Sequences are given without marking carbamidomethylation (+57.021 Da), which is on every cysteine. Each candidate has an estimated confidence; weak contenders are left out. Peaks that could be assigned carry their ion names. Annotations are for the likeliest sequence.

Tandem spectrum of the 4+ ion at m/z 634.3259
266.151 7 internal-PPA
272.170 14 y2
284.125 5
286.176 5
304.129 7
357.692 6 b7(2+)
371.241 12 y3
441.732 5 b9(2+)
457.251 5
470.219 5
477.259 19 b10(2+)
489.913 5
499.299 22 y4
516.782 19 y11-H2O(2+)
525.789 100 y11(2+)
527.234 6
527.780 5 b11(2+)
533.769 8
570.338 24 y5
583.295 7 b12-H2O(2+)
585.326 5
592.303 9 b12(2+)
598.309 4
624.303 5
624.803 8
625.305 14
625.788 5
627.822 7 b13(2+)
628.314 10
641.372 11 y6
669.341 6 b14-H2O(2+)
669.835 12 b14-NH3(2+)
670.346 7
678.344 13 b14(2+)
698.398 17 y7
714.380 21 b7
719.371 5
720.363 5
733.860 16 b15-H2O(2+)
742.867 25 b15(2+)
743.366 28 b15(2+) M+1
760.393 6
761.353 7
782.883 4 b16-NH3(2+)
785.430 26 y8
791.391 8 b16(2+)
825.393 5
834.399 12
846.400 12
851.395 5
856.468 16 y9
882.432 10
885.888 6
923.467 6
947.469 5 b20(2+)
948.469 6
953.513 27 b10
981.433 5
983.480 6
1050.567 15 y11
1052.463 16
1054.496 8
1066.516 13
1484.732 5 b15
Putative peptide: KKADAAEPAATEATEPPASGAAQVPR
Estimated probability: 0.99
Elemental formula: C107H176N32O39 | Neutral mass: 2533.274 Da | Order taken from the database: K1-E7, P8-A9, P25-R26
Probably mixed in: TIAM(ox)DSTEGLGR (2+), giving b3 286.176, y7 719.371, y8 834.399, y9 981.433

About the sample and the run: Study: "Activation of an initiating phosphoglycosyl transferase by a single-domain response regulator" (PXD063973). Sample source (organism): Myxococcus xanthus DK 1622. Conditions of this sample: strain: DK1622 background; material: cells. Protease for the digest: trypsin. The instrument was Orbitrap Exploris 480, and the fragmentation method was HCD.